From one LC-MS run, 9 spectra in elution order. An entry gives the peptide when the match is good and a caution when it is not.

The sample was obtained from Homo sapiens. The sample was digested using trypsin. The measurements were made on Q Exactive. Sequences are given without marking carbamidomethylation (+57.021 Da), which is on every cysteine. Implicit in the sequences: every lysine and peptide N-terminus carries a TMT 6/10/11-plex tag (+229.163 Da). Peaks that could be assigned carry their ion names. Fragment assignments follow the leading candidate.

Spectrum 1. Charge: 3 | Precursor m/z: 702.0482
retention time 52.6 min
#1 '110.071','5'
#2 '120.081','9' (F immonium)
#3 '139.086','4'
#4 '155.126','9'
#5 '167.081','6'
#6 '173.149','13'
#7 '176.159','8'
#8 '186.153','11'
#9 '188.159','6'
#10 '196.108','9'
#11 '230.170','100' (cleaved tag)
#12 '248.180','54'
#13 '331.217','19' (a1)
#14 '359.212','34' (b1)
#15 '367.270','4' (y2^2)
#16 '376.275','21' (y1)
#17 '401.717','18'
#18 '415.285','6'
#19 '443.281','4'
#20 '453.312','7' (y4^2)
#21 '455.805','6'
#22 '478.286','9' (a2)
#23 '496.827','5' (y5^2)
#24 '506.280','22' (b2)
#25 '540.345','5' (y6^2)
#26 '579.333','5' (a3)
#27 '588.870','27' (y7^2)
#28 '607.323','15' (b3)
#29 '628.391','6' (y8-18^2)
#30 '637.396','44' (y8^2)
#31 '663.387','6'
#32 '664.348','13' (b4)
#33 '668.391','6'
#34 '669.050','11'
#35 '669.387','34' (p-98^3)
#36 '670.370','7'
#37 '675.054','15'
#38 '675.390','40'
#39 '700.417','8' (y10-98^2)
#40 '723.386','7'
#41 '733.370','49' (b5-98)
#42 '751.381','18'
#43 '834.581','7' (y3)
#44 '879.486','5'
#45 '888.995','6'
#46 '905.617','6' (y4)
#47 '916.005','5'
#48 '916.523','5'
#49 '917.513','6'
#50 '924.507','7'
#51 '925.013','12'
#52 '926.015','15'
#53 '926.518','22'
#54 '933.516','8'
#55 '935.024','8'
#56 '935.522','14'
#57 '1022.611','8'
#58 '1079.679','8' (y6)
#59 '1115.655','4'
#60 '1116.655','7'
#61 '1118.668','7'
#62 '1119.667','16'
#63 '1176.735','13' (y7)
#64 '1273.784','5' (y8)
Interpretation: EFTGS(+79.97)PPSSATKK
Match probability: 99%
Could also be: none in contention
Mods: phosphorylation on S5
Precursor error: +0.3 ppm
Backbone bonds with an ion: 12 of 12
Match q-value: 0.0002
Protein's organism: Homo sapiens

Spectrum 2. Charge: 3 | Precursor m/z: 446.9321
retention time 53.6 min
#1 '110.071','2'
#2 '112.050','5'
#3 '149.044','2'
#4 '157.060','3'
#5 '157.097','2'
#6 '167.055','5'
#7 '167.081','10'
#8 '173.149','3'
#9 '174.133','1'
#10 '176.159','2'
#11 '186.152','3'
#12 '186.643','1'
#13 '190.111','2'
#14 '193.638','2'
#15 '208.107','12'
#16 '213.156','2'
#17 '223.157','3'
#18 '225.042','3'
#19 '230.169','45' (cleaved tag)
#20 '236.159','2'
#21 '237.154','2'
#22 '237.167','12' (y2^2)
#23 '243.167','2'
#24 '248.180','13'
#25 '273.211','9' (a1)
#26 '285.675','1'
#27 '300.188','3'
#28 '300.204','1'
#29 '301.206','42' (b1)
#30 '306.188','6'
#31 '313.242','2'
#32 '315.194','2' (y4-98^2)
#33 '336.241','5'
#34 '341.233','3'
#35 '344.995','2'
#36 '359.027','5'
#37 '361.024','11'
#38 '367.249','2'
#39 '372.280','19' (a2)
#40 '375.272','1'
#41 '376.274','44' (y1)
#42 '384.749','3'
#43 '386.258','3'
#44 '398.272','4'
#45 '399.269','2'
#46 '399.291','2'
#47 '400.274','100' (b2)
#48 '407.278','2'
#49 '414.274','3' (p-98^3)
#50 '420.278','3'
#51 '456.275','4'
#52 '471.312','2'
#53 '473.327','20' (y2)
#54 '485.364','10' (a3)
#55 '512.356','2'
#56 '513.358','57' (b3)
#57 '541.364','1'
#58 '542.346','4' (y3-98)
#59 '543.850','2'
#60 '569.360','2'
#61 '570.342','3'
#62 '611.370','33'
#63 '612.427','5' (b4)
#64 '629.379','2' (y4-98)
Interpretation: AVIVSS(+79.97)PK
Match probability: 80%
Could also be: AVIVS(+79.97)SPK (20%)
Same sequence; the site is what is uncertain.
Protein's organism: Homo sapiens

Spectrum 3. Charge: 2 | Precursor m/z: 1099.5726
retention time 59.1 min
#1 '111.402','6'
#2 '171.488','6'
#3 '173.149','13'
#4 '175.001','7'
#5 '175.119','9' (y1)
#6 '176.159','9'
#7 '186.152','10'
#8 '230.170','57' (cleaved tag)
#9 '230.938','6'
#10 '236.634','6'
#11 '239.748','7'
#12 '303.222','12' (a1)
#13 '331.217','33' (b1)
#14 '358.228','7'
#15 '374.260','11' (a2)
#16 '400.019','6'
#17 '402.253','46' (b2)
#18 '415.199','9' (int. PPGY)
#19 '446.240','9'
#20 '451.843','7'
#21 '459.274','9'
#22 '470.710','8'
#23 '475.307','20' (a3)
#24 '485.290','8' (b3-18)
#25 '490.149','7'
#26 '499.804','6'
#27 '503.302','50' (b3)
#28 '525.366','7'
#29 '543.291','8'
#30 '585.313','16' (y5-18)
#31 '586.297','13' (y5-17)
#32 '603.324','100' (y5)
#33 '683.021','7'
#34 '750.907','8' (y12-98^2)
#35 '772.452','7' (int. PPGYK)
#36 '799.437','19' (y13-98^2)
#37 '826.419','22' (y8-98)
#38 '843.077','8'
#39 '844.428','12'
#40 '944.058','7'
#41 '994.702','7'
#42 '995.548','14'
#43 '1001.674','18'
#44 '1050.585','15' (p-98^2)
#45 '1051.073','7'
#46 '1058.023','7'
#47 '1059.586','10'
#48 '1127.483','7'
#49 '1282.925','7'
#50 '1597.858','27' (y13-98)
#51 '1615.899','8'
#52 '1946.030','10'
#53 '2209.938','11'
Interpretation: TATPPGYKPGS(+79.97)PPSFR
Match probability: 90%
Could also be: none in contention
Mods: phosphorylation on S11
Precursor error: -1.5 ppm
Backbone bonds with an ion: 5 of 15
Protein's organism: Homo sapiens

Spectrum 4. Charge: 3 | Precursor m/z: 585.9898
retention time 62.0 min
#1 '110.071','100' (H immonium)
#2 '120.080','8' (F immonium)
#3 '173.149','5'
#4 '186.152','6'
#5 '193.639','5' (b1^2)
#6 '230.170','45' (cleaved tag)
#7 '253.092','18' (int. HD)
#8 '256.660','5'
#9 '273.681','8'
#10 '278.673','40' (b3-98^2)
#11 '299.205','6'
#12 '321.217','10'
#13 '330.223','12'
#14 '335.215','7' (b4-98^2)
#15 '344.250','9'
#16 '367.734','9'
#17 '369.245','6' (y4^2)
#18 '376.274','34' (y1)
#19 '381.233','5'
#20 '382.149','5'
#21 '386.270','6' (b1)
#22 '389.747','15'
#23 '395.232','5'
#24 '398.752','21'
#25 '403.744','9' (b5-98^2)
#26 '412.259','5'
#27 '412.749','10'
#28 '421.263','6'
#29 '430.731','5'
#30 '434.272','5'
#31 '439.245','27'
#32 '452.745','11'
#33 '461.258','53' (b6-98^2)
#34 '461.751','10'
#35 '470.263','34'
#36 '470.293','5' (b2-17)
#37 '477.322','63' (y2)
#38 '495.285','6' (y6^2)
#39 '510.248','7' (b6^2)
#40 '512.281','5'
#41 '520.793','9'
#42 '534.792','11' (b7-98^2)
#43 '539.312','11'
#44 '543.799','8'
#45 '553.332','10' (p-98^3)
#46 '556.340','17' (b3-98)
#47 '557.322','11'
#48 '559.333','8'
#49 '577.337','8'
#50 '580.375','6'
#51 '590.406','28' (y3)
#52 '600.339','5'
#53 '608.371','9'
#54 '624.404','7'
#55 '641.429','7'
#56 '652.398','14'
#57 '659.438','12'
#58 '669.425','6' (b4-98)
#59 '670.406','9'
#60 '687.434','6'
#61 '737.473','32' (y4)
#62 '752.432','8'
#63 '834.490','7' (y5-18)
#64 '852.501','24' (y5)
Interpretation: RTS(+79.97)IHDFLTK
Match probability: 90%
Could also be: RT(+79.97)SIHDFLTK (5%)
Same sequence; the site is what is uncertain.
Mods: phosphorylation on S3
Precursor error: -0.6 ppm
Backbone bonds with an ion: 7 of 9
Protein's organism: Homo sapiens

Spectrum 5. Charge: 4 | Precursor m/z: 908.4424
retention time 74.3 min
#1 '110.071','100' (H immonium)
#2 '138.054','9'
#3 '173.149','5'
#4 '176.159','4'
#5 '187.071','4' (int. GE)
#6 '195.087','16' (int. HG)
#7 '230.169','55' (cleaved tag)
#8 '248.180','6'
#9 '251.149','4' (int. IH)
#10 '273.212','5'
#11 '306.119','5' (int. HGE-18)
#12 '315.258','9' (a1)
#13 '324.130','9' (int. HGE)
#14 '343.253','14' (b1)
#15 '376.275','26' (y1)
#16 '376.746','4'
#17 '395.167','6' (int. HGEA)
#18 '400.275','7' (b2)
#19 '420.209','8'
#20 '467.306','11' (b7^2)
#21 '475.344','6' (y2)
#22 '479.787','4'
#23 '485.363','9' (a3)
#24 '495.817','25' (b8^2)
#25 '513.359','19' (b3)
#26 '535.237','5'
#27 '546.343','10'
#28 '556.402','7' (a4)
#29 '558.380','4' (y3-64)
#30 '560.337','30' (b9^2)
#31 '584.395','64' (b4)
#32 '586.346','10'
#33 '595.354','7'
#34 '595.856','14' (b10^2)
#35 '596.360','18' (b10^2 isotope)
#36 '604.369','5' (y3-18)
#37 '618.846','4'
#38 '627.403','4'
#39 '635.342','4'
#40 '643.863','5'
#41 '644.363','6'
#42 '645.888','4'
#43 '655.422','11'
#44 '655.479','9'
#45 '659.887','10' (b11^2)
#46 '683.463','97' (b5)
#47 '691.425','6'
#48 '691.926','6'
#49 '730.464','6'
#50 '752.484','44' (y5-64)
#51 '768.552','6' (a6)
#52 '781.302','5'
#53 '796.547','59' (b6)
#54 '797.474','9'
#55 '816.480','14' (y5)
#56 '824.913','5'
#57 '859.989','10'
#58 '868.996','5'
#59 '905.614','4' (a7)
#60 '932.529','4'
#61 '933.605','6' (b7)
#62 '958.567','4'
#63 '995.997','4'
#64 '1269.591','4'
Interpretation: LGLAVIHGEAQCTELDMDDGRHS(+79.97)PPM(+15.99)VK
Match probability: 80%
Could also be: LGLAVIHGEAQCT(+79.97)ELDMDDGRHSPPM(+15.99)VK (20%)
Same sequence; the site is what is uncertain.
Protein's organism: Homo sapiens

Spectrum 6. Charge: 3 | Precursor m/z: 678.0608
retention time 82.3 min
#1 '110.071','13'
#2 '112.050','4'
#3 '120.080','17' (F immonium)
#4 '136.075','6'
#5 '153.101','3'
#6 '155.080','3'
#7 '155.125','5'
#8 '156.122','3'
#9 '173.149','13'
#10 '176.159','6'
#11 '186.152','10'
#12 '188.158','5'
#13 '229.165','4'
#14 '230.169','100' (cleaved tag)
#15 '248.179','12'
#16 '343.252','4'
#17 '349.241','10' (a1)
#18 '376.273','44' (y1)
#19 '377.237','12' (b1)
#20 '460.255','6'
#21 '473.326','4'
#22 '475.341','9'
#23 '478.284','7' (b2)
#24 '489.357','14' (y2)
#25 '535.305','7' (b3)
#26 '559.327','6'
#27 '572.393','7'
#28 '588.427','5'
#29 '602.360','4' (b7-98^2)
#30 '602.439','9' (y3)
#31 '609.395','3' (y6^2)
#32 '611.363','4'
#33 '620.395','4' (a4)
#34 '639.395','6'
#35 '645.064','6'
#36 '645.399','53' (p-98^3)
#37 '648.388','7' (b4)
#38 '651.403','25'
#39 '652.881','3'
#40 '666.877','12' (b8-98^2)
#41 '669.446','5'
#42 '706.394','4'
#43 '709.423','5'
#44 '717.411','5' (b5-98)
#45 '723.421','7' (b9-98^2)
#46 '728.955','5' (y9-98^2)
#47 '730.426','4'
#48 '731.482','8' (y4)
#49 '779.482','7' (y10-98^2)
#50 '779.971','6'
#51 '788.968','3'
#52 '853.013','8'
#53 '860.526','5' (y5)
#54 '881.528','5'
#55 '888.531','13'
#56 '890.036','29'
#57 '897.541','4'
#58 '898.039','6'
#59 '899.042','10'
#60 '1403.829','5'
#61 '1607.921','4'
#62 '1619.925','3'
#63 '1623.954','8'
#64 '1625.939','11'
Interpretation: FTGLS(+79.97)KEELLK
Match probability: 99%
Could also be: none in contention
Mods: phosphorylation on S5
Precursor error: -1.0 ppm
Backbone bonds with an ion: 10 of 10
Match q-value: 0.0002
Protein's organism: Homo sapiens

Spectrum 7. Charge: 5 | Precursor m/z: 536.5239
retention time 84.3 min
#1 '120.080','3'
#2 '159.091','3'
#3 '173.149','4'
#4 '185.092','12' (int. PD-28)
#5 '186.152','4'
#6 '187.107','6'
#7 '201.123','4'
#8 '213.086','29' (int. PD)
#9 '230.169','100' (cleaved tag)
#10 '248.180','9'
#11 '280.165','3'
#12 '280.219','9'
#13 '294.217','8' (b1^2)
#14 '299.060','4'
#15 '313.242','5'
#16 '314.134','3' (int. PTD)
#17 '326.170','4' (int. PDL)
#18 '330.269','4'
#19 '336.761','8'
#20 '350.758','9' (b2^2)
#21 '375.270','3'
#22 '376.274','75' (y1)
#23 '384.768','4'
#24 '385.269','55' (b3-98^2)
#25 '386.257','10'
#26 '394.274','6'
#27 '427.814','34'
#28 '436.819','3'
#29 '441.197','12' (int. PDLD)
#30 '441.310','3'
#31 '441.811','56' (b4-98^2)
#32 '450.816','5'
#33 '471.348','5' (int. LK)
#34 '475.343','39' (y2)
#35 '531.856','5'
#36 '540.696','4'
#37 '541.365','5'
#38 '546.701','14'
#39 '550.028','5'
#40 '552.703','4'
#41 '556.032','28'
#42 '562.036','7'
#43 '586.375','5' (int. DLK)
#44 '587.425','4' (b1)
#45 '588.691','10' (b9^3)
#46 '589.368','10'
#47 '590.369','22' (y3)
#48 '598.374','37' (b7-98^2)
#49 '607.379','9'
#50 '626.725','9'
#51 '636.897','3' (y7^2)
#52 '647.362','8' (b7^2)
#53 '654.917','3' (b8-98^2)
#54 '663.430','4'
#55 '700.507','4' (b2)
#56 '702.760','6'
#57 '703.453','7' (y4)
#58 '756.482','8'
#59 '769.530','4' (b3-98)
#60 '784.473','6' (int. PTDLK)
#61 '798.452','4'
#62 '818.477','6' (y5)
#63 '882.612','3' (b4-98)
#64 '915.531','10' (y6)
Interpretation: KLS(+79.97)LPTDLKPDLDVK
Match probability: 90%
Could also be: KLSLPT(+79.97)DLKPDLDVK (5%)
Same sequence; the site is what is uncertain.
Mods: phosphorylation on S3
Precursor error: -0.4 ppm
Backbone bonds with an ion: 10 of 14
Protein's organism: Homo sapiens

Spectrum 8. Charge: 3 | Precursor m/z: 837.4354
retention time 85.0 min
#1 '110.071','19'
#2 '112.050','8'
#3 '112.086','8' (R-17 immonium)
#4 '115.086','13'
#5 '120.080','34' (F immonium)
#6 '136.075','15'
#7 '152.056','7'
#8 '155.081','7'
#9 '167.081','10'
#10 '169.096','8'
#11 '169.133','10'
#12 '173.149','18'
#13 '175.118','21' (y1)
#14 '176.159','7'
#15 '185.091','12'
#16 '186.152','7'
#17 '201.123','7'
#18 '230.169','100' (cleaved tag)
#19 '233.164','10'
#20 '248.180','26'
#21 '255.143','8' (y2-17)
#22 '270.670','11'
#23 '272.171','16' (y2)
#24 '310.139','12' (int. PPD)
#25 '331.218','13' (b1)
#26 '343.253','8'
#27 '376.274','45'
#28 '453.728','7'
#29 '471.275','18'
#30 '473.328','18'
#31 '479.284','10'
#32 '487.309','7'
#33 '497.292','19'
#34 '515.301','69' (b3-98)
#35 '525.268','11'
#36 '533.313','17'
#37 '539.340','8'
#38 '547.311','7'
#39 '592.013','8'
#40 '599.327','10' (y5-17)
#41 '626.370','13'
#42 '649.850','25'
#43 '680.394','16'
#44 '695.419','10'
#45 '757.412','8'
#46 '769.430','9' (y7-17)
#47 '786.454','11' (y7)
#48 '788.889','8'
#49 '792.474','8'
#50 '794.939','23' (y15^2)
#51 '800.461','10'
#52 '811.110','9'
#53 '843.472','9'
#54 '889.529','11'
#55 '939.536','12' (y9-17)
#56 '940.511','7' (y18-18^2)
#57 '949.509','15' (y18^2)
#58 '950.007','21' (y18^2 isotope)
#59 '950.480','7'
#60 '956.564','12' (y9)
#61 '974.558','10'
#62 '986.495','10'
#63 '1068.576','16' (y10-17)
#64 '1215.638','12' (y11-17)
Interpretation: TTT(+79.97)PPDSGVLFEGLGISTRPR
Match probability: 80%
Could also be: TT(+79.97)TPPDSGVLFEGLGISTRPR (5%)
Same sequence; the site is what is uncertain.
Protein's organism: Homo sapiens

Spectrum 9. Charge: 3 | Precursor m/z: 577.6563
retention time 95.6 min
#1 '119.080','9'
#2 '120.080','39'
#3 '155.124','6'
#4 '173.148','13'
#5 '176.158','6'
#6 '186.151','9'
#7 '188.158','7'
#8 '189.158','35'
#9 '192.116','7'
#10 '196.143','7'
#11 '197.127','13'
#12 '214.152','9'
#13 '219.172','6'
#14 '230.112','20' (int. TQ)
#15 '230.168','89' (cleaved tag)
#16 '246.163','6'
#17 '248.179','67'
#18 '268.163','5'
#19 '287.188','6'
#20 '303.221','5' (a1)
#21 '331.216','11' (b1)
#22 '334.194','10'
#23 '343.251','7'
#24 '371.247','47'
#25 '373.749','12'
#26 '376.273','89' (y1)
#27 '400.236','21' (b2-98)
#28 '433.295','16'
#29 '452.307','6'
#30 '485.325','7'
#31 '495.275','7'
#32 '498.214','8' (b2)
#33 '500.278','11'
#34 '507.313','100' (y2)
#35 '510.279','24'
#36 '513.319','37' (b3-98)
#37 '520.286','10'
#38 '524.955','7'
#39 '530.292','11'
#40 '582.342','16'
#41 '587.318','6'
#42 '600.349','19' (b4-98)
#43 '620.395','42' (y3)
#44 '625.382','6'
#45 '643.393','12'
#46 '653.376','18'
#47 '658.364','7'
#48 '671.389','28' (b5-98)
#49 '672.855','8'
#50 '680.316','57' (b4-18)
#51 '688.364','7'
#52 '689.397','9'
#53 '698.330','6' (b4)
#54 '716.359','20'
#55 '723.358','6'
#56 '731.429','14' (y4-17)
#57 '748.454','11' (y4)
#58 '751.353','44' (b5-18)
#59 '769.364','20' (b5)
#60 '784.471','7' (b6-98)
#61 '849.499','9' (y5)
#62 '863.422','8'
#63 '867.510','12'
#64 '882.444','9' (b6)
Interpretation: TS(+79.97)LSALTQLMK
Match probability: 98%
Could also be: none in contention
Mods: phosphorylation on S2
Precursor error: +0.9 ppm
Backbone bonds with an ion: 9 of 10
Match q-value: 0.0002
Protein's organism: Homo sapiens